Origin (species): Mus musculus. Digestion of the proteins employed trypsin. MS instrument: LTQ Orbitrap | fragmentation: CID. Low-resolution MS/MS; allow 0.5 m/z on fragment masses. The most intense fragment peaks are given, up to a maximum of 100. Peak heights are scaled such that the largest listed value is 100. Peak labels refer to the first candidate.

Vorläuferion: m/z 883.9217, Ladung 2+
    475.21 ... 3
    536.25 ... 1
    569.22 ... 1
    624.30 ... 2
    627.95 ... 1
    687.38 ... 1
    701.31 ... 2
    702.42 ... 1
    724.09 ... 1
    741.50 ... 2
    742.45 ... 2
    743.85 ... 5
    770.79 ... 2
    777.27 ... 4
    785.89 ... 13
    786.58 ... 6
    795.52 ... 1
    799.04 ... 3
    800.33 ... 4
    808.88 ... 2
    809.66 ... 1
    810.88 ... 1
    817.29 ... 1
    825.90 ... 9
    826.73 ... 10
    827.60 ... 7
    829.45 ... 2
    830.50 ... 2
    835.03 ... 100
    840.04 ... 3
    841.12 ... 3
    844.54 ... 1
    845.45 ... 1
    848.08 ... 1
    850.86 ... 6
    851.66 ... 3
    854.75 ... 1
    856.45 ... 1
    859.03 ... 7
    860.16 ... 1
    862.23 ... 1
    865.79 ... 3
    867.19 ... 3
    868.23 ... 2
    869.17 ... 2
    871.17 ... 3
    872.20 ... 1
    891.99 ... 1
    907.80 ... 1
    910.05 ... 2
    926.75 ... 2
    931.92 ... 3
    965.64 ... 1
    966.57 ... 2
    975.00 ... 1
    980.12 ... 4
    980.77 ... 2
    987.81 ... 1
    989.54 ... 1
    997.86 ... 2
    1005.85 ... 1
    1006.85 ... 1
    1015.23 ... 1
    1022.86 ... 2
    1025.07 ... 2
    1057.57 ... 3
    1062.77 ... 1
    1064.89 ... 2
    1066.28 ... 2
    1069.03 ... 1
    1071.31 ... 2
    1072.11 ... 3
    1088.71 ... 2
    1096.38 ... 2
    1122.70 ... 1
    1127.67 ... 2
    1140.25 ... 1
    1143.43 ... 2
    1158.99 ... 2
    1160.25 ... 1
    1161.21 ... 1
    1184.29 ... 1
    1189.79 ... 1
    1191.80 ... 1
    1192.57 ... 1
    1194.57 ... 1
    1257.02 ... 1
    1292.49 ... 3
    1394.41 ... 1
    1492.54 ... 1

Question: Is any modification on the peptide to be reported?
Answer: Yes. To be listed: phosphorylation on S1 and phosphorylation on S6.

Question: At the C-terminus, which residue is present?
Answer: That is glutamine (Q).

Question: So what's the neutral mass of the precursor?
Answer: 1765.829 Da, which is the difference m/z − 1.00728 multiplied by 2.

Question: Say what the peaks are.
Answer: y4 = 475.21, b5 = 624.30, y12(2+) = 743.85, y13(2+) = 800.33, y7 = 829.45, precursor-H3PO4(2+) = 835.03, b10 = 1292.49

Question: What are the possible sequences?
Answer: S(ph)ILDDS(ph)FKLLSLKQ, probability 0.99

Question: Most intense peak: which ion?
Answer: The peak at m/z 835.03 is precursor-H3PO4(2+): the whole peptide after loss of phosphoric acid.

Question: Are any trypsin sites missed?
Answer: The enzyme failed to cut after K8 and K13, giving a count of 2.

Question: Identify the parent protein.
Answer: Hephaestin (Heph, Q9Z0Z4), residues 1144 to 1157.